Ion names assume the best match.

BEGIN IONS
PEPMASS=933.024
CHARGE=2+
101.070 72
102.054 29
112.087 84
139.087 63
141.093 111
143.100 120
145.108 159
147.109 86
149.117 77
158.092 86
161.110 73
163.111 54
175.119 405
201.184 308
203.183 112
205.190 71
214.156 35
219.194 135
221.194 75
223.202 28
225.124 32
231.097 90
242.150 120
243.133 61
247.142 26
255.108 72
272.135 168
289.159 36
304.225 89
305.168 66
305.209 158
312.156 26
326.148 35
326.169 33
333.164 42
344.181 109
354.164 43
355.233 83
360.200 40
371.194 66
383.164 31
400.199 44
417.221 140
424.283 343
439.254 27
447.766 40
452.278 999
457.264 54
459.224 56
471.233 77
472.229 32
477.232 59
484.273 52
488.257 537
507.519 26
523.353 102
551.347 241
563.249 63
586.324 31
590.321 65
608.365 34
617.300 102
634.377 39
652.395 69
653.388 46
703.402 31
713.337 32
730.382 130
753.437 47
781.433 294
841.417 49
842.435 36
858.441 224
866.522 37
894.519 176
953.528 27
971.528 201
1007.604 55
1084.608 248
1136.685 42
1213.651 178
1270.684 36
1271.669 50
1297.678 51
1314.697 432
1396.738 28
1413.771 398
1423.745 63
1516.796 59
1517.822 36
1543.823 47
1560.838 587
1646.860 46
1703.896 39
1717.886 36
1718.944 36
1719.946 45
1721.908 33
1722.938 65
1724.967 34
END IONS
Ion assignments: 101.07 = imm. Q, 102.05 = imm. E, 112.09 = imm. R-NH3, 158.09 = y1-NH3, 175.12 = y1, 214.16 = int LQ-CO, 225.12 = int EL-H2O, 231.10 = int TE, 242.15 = int LQ, 243.13 = int EL, 272.14 = y2-NH3, 289.16 = y2, 305.21 = tag ion, 326.17 = int TEL-H2O, 344.18 = int TEL, 355.23 = int LLQ, 360.20 = y3, 371.19 = int QLE, 400.20 = y4-NH3, 417.22 = y4, 424.28 = a1, 452.28 = b1, 457.26 = int TELL, 471.23 = y5-NH3, 484.27 = int ELLQ, 488.26 = y5, 523.35 = a2, 551.35 = b2, 617.30 = y6, 634.38 = b3-H2O, 652.40 = b3, 730.38 = y7, 781.43 = b4, 841.42 = y8-NH3, 858.44 = y8, 866.52 = a5, 894.52 = b5, 953.53 = y9-H2O, 971.53 = y9, 1007.60 = b6, 1084.61 = y10, 1213.65 = y11, 1297.68 = y12-NH3, 1314.70 = y12, 1396.74 = y13-NH3, 1413.77 = y13
Top candidate: [+304.2054]-FVTELLQLEAGANR
Confidence in the match: 0.99
Mods: an iTRAQ 8-plex tag on the N-terminus
Formula: C76[13C]7H137N22[15N]O25
Matched intensity: 65%
Bonds covered: 13 of 13
Taxon: Phaeodactylum tricornutum
Residues the ladder does not order: none

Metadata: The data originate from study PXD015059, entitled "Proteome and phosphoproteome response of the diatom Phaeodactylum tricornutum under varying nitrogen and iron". The sample was taken from Phaeodactylum tricornutum. Recorded for this sample: material: cells. Digested with trypsin. The instrument used was LTQ Orbitrap Velos.